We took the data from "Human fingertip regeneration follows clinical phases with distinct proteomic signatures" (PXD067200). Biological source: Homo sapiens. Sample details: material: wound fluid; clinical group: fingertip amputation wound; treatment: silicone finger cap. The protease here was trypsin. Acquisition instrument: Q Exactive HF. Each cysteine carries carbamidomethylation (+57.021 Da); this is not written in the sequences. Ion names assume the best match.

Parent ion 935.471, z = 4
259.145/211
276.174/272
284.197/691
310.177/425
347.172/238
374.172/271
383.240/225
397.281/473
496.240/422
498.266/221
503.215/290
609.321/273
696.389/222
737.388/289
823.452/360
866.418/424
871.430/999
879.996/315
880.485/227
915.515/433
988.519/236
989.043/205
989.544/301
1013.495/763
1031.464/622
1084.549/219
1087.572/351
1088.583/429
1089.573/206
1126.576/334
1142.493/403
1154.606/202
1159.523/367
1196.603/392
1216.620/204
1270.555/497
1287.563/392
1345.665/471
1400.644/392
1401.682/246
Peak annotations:
  871.430 y7
  1031.464 y8
  1270.555 y10-NH3
  397.281 int VLIA
  1088.583 b19++
  1142.493 y9-NH3
  1287.563 y10
  1400.644 y11
  1159.523 y9
  276.174 b2
  374.172 b3-NH3
  383.240 y3
  259.145 b2-NH3
First choice: FKDLGEEH(ox)FKGLVLIAFSQYLQQCPFDEHVK (speculative)
Measured neutral mass: 3737.855 Da